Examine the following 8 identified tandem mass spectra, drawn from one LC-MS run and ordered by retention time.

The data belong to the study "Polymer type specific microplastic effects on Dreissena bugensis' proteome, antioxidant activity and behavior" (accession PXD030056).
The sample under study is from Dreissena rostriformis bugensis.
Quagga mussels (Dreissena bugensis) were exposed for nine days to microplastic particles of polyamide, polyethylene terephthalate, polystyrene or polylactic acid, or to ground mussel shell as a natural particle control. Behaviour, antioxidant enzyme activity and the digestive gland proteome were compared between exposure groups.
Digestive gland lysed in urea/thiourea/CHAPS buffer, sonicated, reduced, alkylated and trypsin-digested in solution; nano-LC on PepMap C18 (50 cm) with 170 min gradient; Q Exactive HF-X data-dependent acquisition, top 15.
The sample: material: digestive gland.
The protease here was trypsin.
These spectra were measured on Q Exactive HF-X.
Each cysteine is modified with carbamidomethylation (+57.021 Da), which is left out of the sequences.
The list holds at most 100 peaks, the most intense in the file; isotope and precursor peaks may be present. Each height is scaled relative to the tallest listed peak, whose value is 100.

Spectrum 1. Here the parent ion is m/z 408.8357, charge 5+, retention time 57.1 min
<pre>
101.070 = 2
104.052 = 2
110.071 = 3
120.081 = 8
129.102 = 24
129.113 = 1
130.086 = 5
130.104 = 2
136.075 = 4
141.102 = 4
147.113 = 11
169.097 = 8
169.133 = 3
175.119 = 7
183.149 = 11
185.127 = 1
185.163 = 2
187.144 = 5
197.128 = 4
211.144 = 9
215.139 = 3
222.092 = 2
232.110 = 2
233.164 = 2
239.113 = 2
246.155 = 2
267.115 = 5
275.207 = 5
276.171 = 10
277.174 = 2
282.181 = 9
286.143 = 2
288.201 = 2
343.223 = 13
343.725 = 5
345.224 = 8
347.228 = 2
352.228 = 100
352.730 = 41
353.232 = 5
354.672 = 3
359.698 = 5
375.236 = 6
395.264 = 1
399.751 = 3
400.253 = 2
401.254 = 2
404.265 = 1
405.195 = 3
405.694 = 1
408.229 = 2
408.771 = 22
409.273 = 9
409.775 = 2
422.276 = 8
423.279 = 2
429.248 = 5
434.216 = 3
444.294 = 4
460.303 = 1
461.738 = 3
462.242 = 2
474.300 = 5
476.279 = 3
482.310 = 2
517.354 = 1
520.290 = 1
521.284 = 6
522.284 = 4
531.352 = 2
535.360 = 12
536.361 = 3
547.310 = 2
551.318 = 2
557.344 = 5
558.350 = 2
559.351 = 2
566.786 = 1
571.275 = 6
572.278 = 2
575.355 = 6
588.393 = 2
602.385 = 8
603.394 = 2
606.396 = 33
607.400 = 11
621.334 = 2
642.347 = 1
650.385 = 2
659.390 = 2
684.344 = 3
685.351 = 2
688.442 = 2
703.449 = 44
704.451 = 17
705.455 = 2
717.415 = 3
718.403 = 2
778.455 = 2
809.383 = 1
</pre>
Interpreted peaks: y1 at 175.119, y3 at 434.216, y4 at 571.275, y4 2+ at 286.143, y5 2+ at 354.672, y6 at 809.383, y6 2+ at 405.195, y7 2+ at 461.738, y9-NH3 2+ at 566.786, imm Q at 101.070, imm M at 104.052, imm H at 110.071, imm R at 129.113, y6 2+ isotope at 405.694, y7 2+ isotope at 462.242, y4 isotope at 572.278
Peptide matches:
* IKPKPIDVQVITHHMQR 90%
Source protein: Actin-related protein 3 (DPMN_061012, A0A9D4C722)

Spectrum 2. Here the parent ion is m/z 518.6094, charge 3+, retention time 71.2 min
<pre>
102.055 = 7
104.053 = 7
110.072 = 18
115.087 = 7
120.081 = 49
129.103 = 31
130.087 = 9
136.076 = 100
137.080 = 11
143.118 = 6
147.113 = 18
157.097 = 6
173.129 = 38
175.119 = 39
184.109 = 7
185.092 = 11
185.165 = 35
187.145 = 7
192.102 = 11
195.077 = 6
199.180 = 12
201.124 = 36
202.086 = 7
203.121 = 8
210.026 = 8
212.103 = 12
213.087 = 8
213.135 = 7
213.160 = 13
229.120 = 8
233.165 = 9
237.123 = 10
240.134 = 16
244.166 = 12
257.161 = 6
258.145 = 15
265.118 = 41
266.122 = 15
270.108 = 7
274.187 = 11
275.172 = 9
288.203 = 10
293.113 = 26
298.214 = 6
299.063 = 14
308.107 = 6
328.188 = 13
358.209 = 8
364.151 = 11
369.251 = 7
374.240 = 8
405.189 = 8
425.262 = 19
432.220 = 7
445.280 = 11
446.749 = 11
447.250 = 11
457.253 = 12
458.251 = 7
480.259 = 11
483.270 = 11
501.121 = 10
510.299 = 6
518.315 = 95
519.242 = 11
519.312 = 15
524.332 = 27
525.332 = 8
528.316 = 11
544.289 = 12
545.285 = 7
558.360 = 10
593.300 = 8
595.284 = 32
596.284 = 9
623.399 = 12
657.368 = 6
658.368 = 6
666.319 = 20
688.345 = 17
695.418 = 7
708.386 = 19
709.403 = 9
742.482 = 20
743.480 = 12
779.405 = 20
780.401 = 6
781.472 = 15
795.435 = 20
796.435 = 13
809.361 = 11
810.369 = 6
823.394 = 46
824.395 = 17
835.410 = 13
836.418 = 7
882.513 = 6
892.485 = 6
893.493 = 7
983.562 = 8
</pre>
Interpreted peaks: y1 at 175.119, y2 at 288.203, y3 at 425.262, y3 2+ at 213.135, y4 at 524.332, y5 at 623.399, y7 at 781.472, y8 at 882.513, y9 at 983.562, b2 at 212.103, b2-NH3 at 195.077, a2 at 184.109, imm E at 102.055, imm M at 104.053, imm H at 110.072, y4 isotope at 525.332
Peptide matches:
* NPMVETTGTVVHLR 99%
Source protein: protein-tyrosine-phosphatase (DPMN_168460, A0A9D4IZN8)

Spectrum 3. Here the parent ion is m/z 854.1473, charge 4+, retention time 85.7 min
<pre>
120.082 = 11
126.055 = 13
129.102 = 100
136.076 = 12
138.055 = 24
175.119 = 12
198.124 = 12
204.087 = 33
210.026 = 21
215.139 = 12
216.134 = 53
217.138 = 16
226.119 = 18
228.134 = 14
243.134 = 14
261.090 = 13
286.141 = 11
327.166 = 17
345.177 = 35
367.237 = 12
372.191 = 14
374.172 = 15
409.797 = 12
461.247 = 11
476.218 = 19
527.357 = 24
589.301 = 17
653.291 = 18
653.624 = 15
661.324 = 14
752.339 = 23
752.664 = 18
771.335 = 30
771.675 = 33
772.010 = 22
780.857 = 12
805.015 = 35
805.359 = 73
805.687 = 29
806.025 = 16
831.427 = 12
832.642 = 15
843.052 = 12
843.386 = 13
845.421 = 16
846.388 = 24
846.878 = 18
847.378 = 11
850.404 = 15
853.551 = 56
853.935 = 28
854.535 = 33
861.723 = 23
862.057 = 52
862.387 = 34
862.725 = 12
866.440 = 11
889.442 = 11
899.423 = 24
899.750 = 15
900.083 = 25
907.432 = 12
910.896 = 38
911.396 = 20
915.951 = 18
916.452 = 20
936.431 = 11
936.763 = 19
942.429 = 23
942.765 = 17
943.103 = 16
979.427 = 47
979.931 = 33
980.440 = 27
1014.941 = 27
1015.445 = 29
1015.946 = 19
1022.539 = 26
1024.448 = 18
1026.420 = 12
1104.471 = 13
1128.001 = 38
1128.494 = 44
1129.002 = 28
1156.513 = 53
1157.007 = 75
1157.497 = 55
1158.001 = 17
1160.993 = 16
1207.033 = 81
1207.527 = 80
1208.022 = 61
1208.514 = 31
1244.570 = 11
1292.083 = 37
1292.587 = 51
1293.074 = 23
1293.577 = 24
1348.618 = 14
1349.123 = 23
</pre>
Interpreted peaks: y1 at 175.119, y14 2+ at 846.388, y15 2+ at 910.896, y16 2+ at 979.427, y16 3+ at 653.291, y17 2+ at 1014.941, y19 2+ at 1128.001, y19 3+ at 752.339, y20 2+ at 1156.513, y20 3+ at 771.335, y21 2+ at 1207.033, y21 3+ at 805.015, y23 2+ at 1292.083, y23 3+ at 861.723, y24 2+ at 1348.618, y24 3+ at 899.423, y25 3+ at 942.429, b2 at 216.134, b3 at 345.177, b4 at 476.218, b5 at 589.301, b7 at 831.427, y5-NH3 2+ at 286.141, b2-H2O at 198.124, b3-H2O at 327.166, IT internal at 215.139, IE internal at 243.134, EM internal at 261.090, EMI internal at 374.172, b2 isotope at 217.138, y16 3+ isotope at 653.624, y20 3+ isotope at 771.675, y20 3+ 2nd isotope at 772.010, y23 3+ isotope at 862.057, y23 3+ 2nd isotope at 862.387, y23 3+ 3rd isotope at 862.725, y24 3+ isotope at 899.750, y24 3+ 2nd isotope at 900.083, y15 2+ isotope at 911.396, y25 3+ isotope at 942.765, y25 3+ 2nd isotope at 943.103, y16 2+ isotope at 979.931, y16 2+ 2nd isotope at 980.440, y17 2+ isotope at 1015.445, y17 2+ 2nd isotope at 1015.946, y19 2+ isotope at 1128.494, y19 2+ 2nd isotope at 1129.002, y20 2+ isotope at 1157.007, y21 2+ isotope at 1207.527, y21 2+ 2nd isotope at 1208.022, y21 2+ 3rd isotope at 1208.514, y23 2+ isotope at 1292.587, y24 2+ isotope at 1349.123
Peptide matches:
* SKEMIELGITGPEAHEM[Oxidation]CRPEEVEGEAVNR 95%
Source protein: dihydropyrimidinase (DPMN_006551, A0A9D4MVN4)

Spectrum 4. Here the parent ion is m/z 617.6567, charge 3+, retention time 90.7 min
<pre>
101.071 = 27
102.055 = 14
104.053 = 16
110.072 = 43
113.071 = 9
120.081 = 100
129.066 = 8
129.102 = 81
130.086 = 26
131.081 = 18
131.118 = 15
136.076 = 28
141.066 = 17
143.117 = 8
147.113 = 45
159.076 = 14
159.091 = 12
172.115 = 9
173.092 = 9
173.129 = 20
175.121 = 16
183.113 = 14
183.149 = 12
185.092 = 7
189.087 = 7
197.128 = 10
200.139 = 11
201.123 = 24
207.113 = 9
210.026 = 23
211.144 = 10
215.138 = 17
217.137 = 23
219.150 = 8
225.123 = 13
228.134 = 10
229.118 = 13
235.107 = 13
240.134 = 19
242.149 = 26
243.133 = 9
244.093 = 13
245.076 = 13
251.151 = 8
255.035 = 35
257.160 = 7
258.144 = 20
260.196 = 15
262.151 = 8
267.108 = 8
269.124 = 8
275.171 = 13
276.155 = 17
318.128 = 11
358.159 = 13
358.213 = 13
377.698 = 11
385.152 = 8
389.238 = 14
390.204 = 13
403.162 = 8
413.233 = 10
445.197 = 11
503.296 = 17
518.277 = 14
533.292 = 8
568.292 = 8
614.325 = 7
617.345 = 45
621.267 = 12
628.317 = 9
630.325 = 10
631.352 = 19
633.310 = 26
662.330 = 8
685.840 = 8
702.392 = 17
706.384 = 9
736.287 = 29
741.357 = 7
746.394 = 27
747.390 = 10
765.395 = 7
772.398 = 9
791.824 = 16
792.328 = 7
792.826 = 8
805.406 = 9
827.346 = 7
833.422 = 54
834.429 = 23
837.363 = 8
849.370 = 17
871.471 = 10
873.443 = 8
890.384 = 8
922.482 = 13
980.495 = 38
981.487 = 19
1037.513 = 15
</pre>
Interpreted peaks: y1 at 147.113, y2 at 276.155, y3 at 389.238, y4 at 518.277, y5 at 633.310, y6 at 746.394, y7 at 833.422, y8 at 980.495, y13 2+ at 741.357, y14 2+ at 805.406, b2 at 242.149, b5 at 614.325, b7 at 772.398, b8 at 871.471, y1-H2O at 129.102, y1-NH3 at 130.086, y2-H2O at 258.144, b2-NH3 at 225.123, b7-H2O 2+ at 377.698, LDE internal at 358.159, PM[Oxidation]GT internal at 403.162, imm Q at 101.071, imm E at 102.055, imm M at 104.053, imm F at 120.081, y7 isotope at 834.429
Peptide matches:
* LQKPM[Oxidation]GTVFSLDEIEK 99%
Source protein: Alanine--glyoxylate aminotransferase (DPMN_128970, A0A9D4H855)

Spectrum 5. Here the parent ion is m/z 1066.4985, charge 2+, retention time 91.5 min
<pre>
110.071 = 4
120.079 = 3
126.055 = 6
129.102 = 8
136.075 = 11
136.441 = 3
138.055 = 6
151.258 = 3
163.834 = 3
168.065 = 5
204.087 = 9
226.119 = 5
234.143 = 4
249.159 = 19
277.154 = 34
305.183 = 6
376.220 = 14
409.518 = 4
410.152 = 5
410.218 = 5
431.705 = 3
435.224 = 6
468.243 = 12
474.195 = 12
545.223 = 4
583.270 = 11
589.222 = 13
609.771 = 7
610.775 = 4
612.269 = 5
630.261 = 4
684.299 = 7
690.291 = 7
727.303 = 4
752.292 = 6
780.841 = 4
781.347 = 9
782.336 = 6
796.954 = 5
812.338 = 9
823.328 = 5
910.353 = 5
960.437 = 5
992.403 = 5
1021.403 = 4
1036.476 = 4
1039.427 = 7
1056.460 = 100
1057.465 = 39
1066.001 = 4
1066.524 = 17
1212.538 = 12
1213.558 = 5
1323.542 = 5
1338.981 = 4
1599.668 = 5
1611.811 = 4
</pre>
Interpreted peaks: y2 at 234.143, y3 at 305.183, y4 at 468.243, y5 at 583.270, y7 at 812.338, y9 at 1056.460, y11 at 1212.538, b2 at 277.154, b3 at 376.220, y1-H2O at 129.102, y9-NH3 at 1039.427, b10-NH3 at 960.437, a2 at 249.159, PFND internal at 474.195, PFNDD internal at 589.222, imm F at 120.079, imm Y at 136.075, y9 isotope at 1057.465
Peptide matches:
* YLVASGSNQGVPFNDDYASK 90%
Source protein: Uncharacterized protein (DPMN_044458, A0A9D4HWH5)

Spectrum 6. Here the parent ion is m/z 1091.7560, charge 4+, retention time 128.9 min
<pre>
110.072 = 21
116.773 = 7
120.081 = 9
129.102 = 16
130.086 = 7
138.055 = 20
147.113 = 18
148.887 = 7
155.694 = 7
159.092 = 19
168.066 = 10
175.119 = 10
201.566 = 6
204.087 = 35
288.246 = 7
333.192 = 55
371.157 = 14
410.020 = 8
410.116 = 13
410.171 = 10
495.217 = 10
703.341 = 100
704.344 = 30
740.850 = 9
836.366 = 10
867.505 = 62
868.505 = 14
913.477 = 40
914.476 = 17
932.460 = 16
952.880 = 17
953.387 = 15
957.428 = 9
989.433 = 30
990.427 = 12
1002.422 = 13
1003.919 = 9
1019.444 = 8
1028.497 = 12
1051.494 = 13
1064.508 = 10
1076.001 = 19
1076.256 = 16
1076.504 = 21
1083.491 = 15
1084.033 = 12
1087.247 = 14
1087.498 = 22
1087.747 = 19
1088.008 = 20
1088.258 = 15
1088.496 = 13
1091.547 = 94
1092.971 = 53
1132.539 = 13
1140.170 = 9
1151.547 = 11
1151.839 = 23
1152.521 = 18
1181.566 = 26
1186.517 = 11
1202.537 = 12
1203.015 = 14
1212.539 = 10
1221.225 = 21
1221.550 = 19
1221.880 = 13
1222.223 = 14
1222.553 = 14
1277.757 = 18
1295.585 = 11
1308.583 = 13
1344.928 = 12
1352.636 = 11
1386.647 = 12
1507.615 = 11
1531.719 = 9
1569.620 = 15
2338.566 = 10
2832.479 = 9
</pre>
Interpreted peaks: y1 at 147.113, y2 at 333.192, y6 at 703.341, y8 at 913.477, y9 at 1028.497, y25 3+ at 932.460, b13 at 1569.620, b16 2+ at 952.880, b17 2+ at 1002.422, b22 2+ at 1308.583, b24 2+ at 1386.647, b32 3+ at 1221.225, y1-H2O at 129.102, y1-NH3 at 130.086, parent-H2O 4+ at 1087.247, parent-NH3 4+ at 1087.498, PGTD internal at 371.157, imm H at 110.072, imm W at 159.092, y6 isotope at 704.344, y8 isotope at 914.476, b16 2+ isotope at 953.387, parent-NH3 4+ isotope at 1087.747, b32 3+ isotope at 1221.550, b32 3+ 2nd isotope at 1221.880, b32 3+ 3rd isotope at 1222.223
Peptide matches:
* M[Oxidation]EQNYDREEEAGTPTHVVNWVNGVLQGEHDPIPGTDWK 90%
Source protein: Calponin-homology (CH) domain-containing protein (DPMN_010357, A0A9D4S1G5)

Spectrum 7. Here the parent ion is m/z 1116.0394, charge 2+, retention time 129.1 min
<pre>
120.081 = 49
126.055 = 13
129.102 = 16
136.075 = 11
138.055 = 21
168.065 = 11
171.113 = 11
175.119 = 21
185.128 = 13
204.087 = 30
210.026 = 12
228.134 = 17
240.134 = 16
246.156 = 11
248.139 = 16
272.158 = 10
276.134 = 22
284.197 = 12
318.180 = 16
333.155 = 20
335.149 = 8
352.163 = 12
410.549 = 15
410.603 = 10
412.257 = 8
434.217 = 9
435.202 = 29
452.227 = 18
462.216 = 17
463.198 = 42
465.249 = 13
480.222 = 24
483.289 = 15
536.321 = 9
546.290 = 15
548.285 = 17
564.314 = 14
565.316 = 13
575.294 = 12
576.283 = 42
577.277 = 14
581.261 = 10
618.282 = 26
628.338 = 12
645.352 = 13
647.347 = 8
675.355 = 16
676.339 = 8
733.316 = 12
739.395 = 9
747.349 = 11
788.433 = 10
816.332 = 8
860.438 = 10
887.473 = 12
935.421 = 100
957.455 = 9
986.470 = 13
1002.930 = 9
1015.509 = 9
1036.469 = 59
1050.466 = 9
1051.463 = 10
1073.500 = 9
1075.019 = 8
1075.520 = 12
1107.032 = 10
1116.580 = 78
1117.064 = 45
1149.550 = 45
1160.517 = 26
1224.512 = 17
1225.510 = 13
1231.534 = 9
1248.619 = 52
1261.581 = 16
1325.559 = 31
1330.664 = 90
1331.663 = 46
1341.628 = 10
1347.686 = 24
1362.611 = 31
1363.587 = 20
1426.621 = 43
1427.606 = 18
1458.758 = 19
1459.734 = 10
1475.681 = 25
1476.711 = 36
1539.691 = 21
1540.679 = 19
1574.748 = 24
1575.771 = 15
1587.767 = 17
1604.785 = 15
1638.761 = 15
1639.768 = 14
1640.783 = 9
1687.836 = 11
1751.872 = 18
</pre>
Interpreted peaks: y1 at 175.119, y2 at 246.156, y5 at 618.282, y6 at 733.316, y9 at 1050.466, y11 at 1224.512, y12 at 1325.559, y13 at 1426.621, y14 at 1539.691, y15 at 1638.761, y16 at 1751.872, b2 at 276.134, b3 at 333.155, b4 at 480.222, y11-CH4SO at 1160.517, y13-CH4SO at 1362.611, b4-H2O at 462.216, b4-NH3 at 463.198, b5-H2O at 575.294, b5-NH3 at 576.283, b6-NH3 at 675.355, b7-NH3 at 788.433, a2 at 248.139, a4 at 452.227, parent-H2O 2+ at 1107.032, GFL internal at 318.180, FGF internal at 352.163, FGFL internal at 465.249, imm F at 120.081, y9 isotope at 1051.463, y11 isotope at 1225.510, y15 isotope at 1639.768, y15 2nd isotope at 1640.783
Peptide matches:
* QFGFLVLTTSSGIM[Oxidation]DNEEAR 99%
Source protein: 40S ribosomal protein S15a (DPMN_024297, A0A9D4LNM8)

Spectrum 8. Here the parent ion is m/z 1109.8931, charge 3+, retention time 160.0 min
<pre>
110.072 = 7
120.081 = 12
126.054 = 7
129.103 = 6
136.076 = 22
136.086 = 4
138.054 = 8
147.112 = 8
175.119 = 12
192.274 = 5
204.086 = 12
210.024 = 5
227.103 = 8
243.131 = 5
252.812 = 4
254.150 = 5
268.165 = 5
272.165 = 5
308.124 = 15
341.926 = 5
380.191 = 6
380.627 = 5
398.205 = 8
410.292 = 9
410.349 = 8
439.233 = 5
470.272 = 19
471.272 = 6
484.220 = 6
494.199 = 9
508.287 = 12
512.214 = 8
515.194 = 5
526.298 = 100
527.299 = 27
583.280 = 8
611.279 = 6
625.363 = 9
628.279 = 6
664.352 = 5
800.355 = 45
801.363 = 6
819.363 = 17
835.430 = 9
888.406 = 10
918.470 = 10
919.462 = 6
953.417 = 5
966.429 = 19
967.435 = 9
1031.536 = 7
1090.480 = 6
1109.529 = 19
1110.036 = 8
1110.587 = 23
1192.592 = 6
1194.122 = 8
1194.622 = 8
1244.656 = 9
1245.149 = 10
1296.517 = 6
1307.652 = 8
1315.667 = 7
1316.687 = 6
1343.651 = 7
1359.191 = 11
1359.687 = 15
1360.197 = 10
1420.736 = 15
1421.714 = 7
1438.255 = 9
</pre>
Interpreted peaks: y1 at 147.112, y5 at 526.298, y6 at 625.363, y23 2+ at 1194.122, y24 2+ at 1244.656, y26 2+ at 1315.667, y27 2+ at 1359.191, b3 at 308.124, b5 at 512.214, b6 at 611.279, y1-H2O at 129.103, b5-H2O at 494.199, a5 at 484.220, PPGQ internal at 380.191, imm H at 110.072, imm F at 120.081, imm Y at 136.076, y5 isotope at 527.299, y23 2+ isotope at 1194.622, y24 2+ isotope at 1245.149, y27 2+ isotope at 1359.687, y27 2+ 2nd isotope at 1360.197
Peptide matches:
* SGYFGVSAATGGLADDHDVLAFLTHSLVPPGQK 90%
Source protein: L-type lectin-like domain-containing protein (DPMN_140559, A0A9D4JGT0)